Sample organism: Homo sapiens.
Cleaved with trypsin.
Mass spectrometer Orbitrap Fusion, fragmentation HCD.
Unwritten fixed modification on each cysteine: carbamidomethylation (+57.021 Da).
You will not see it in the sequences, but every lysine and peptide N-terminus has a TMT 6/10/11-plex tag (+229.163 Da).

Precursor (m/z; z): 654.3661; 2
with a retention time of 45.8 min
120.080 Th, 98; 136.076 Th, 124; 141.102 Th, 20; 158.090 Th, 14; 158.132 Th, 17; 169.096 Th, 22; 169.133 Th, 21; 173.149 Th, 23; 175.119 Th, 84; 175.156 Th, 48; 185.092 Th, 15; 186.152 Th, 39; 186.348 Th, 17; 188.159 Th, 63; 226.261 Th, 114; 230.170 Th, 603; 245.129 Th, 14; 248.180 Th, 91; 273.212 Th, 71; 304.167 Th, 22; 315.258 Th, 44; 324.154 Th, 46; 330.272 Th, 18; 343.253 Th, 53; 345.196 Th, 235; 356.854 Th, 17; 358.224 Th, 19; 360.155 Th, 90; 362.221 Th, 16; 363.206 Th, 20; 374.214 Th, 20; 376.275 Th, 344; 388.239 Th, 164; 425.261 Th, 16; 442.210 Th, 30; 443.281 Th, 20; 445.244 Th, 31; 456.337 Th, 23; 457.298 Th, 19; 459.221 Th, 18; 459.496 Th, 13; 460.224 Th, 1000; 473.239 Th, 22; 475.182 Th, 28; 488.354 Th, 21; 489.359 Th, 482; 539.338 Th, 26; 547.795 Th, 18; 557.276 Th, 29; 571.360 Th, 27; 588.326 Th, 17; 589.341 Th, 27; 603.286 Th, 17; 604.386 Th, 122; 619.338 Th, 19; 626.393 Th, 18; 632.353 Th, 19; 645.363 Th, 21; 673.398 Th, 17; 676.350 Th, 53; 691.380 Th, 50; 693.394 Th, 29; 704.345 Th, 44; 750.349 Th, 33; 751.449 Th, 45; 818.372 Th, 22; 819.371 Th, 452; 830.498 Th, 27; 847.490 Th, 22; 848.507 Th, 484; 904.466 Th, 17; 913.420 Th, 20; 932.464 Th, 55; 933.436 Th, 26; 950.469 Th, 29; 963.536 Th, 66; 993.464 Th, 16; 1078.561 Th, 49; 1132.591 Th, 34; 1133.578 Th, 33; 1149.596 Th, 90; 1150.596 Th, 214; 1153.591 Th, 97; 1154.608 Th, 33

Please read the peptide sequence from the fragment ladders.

The precursor's neutral mass is 1306.718 Da, given m/z 654.3661 and charge 2+.

With water plus a proton (19.018) as the starting point, the y ladder from the C-terminus reads:
y1 376.275: +357.257 = K(+229.16)
y2 489.359: +113.084 = L/I
y3 604.386: +115.027 = D
y4 751.449: +147.063 = F
y5 848.507: +97.058 = P
y6 963.536: +115.029 = D
Step from the last y ion to MH+: 344.19 = D with the terminal +229.16

We read the b series from the N-terminus, starting from a proton (1.007):
b1 345.196: +344.189 = D with the terminal +229.16
b2 460.224: +115.028 = D
b3 557.276: +97.052 = P
b4 704.345: +147.069 = F
b5 819.371: +115.026 = D
Whole peptide (MH+, less water) minus the last b ion: 470.34 = a gap, perhaps K(+229.16) + L/I

Record: peptide DDPFDIK, matched; mass 1306.717 Da, calculated. The mass differences alone cannot distinguish L from I.

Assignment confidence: 99%
Annotation:
| m/z | ion |
|---|---|
| 120.080 | Imm-F |
| 230.170 | cleaved tag |
| 245.129 | int PF |
| 345.196 | b1 |
| 360.155 | int DPF |
| 376.275 | y1 |
| 442.210 | b2-H2O |
| 460.224 | b2 |
| 473.239 | int PFDI |
| 475.182 | int DPFD |
| 489.359 | y2 |
| 557.276 | b3 |
| 604.386 | y3 |
| 645.363 | p-H2O(2+) |
| 676.350 | a4 |
| 704.345 | b4 |
| 751.449 | y4 |
| 819.371 | b5 |
| 830.498 | y5-H2O |
| 848.507 | y5 |
| 963.536 | y6 |